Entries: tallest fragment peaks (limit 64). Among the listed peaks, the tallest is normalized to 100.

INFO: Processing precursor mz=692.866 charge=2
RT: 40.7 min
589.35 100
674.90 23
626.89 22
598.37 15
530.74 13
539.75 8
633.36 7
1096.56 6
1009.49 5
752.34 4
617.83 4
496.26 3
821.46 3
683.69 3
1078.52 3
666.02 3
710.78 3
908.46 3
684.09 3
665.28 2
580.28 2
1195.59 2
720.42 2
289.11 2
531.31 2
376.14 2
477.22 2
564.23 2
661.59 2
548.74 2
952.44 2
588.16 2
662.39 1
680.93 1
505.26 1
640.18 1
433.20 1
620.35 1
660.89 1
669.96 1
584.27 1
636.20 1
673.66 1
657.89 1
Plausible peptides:
  [+304.2071]-QTVSTSTSVGN - 90%
Mods: a TMTpro tag on the N-terminus
Explained intensity: 15%
Cleavages seen: 7 of 10
From protein: Adenosine deaminase (add, A0A291QEQ8)
Taxon: Streptomyces formicae
Residues the ladder does not order: Q1-V3, G10-N11
Identified fragments: 289.11 -> y3, 376.14 -> y4, 633.36 -> b3, 665.28 -> y7, 720.42 -> b4, 752.34 -> y8, 821.46 -> b5, 908.46 -> b6, 1009.49 -> b7, 1078.52 -> b8-18, 1096.56 -> b8, 1195.59 -> b9

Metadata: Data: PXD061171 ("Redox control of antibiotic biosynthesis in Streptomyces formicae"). Species: Streptomyces formicae. Biomass from SFM agar (5 days, cellophane) lysed in SDS, chloroform/methanol precipitation, trypsin digestion in SDC, TMT16plex labelling, pooled, high-pH reversed-phase fractionation, LC-MS/MS on Orbitrap Eclipse. Sample details: material: whole-cell biomass; medium: SFM agar; time: 5 days growth. Proteolysis was carried out with trypsin. Spectra were recorded on Orbitrap Eclipse using CID fragmentation. Fragment m/z values are accurate only to about 0.5.